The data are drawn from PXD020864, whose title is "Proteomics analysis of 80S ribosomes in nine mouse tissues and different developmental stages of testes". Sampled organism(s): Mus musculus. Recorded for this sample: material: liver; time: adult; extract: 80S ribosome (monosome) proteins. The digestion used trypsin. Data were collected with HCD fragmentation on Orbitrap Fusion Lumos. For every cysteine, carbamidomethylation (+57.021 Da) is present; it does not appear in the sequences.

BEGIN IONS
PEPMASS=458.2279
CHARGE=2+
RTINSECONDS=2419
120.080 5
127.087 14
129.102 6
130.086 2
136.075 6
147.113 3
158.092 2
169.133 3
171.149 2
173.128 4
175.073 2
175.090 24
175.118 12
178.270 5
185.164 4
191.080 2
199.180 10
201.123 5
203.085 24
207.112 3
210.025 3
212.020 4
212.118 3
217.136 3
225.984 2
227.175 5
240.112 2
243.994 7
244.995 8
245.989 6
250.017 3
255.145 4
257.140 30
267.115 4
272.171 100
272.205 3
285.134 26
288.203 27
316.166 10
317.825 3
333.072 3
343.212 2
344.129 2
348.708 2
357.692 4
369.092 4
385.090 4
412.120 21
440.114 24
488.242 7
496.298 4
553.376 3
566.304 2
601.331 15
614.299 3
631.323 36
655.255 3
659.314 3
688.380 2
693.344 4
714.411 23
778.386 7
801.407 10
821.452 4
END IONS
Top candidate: HFPMDLR
Assignment confidence: high
Modifications: none; Elemental formula: C41H62N12O10S; Theoretical neutral mass: 914.4433 Da; Precursor mass error: -2.2 ppm; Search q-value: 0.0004; Source protein: Asialoglycoprotein receptor 2 (Asgr2, P24721); Residues: 147-153; Species: Mus musculus
Assigned peaks: 631.323: y5; 257.140: a2; 288.203: y2; 285.134: b2; 175.118: y1; 316.166: y5++; 778.386: y6; 120.080: Imm-F; 614.299: y5-NH3; 158.092: y1-NH3; 344.129: int(PMD)